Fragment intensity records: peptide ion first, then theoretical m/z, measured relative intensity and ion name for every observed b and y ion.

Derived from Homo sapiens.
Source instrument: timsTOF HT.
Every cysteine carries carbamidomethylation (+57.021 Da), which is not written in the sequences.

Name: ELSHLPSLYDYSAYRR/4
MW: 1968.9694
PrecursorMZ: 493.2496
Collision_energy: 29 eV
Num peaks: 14
339.184 54 b6++
408.212 45 y6++
465.725 100 y7++
467.225 58 b4
547.257 50 y8++
565.320 73 y4
603.799 70 y9++
647.315 75 y10++
695.841 63 y11++
752.383 26 y12++
764.394 73 b7
815.416 32 y6
877.478 45 b8
930.443 37 y7

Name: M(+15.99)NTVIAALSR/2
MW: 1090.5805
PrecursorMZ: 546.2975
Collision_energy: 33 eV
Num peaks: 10
262.086 24 b2
363.133 15 b3
375.235 60 y3
446.272 36 y4
462.202 19 b4
517.309 44 y5
630.393 75 y6
729.462 36 y7
830.509 100 y8
944.552 19 y9

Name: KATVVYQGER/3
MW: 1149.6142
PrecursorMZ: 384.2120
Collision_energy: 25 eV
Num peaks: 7
304.162 89 y2
361.183 42 y3
400.255 58 b4
489.242 43 y4
499.324 81 b5
652.305 100 y5
662.387 42 b6

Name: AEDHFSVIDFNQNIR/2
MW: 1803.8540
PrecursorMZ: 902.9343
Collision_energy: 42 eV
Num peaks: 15
402.246 25 y3
453.173 100 b4
600.241 86 b5
644.347 15 y5
687.273 26 b6
786.342 40 b7
791.416 26 y6
899.426 9 b8
906.443 23 y7
1014.453 9 b9
1019.527 19 y8
1118.595 9 y9
1161.521 11 b10
1205.627 24 y10
1352.696 22 y11

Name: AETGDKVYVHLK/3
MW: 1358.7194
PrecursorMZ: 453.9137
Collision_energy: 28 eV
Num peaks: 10
260.197 67 y2
397.256 52 y3
496.324 92 y4
501.293 84 y8++
529.803 67 y9++
580.327 100 y10++
659.388 45 y5
758.456 38 y6
886.551 38 y7
1001.578 33 y8

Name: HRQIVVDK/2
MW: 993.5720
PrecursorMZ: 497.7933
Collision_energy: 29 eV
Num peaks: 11
262.140 100 y2
294.167 40 b2
361.208 39 y3
422.226 30 b3
460.277 34 y4
535.310 63 b4
634.378 49 b5
701.419 30 y6
733.447 23 b6
848.474 26 b7
857.520 33 y7

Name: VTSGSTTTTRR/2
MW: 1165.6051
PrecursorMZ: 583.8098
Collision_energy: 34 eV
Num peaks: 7
331.220 100 y2
735.352 100 b8
735.411 58 y6
822.443 98 y7
879.464 55 y8
966.496 46 y9
992.501 67 b10

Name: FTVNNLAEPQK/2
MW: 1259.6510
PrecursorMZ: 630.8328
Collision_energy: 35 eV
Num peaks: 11
249.123 97 b2
275.171 96 y2
372.224 68 y3
501.267 33 y4
572.304 50 y5
685.388 49 y6
799.431 87 y7
889.441 26 b8
913.474 100 y8
1012.542 45 y9
1113.590 42 y10

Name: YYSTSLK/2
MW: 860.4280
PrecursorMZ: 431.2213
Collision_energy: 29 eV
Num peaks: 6
327.134 83 b2
347.229 54 y3
414.166 46 b3
448.277 49 y4
535.309 100 y5
698.372 62 y6

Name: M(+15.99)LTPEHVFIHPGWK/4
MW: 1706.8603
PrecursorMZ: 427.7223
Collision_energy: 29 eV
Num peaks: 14
244.137 86 y4++
261.127 54 b2
333.192 64 y2
390.214 31 y3
487.266 100 y4
560.806 64 y9++
588.270 47 b5
611.308 79 b10++
624.325 72 y5
737.409 41 y6
884.478 77 y7
971.466 84 b8
983.546 57 y8
1120.605 53 y9

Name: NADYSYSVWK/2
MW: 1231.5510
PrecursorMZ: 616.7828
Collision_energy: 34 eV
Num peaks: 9
333.192 61 y2
432.261 71 y3
519.293 100 y4
551.210 82 b5
682.356 49 y5
714.273 34 b6
769.388 42 y6
932.451 41 y7
1047.478 74 y8